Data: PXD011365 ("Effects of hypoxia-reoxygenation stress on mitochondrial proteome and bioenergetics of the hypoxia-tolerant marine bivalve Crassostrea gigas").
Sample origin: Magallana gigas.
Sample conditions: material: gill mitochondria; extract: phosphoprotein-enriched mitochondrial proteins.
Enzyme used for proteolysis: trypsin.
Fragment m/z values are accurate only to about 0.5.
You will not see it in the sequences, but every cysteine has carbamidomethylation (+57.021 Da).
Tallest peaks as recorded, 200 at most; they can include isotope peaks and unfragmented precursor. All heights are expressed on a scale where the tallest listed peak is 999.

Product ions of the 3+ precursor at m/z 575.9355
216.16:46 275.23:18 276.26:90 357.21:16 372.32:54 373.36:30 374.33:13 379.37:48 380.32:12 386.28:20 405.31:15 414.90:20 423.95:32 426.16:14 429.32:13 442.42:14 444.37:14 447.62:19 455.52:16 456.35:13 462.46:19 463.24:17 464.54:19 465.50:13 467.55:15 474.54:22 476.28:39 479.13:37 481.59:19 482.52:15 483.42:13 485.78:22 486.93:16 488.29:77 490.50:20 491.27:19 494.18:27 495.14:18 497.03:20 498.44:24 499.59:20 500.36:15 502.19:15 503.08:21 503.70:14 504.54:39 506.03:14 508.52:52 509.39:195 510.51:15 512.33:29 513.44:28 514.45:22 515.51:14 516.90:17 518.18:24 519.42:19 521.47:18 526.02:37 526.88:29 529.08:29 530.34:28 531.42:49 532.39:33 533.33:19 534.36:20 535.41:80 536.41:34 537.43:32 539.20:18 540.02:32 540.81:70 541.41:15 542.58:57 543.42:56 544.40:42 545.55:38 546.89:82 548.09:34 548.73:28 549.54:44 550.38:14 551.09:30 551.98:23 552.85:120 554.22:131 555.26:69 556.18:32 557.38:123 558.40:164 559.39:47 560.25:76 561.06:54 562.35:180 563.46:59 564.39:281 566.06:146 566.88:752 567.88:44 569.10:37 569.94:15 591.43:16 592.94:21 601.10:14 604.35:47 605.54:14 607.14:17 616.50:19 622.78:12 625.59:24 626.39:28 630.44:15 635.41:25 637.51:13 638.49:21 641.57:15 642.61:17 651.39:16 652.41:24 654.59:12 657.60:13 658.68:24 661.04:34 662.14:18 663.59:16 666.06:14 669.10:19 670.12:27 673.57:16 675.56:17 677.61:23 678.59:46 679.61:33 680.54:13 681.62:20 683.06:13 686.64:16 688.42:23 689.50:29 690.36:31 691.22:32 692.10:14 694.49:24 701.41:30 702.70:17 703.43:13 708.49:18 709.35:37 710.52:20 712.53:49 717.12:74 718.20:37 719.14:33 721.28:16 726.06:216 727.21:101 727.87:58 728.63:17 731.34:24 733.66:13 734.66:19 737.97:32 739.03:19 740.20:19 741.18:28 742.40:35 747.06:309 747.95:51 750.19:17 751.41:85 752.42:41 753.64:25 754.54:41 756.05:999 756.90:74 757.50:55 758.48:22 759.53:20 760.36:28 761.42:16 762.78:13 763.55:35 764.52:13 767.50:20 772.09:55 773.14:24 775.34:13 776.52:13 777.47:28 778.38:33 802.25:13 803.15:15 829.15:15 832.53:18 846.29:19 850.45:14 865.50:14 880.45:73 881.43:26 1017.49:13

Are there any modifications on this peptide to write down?
No, none.

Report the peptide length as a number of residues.
The peptide is 15 residues long.

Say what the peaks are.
{"276.26": "y(2)", "476.28": "y(4)", "604.35": "y(5)", "751.41": "y(6)", "880.45": "y(7)", "509.39": "y(8)^2+", "756.05": "y(13)^2+", "216.16": "b(2)", "709.35": "b(7)", "726.06": "b(13)^2+", "747.06": "y(13)-H2O^2+", "554.22": "b(6)-H2O", "552.85": "b(10)-H2O^2+", "605.54": "y(5) isotope", "710.52": "b(7) isotope", "752.42": "y(6) isotope", "881.43": "y(7) isotope"}

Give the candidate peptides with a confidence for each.
SKGPSDHHEFQAETR - 99%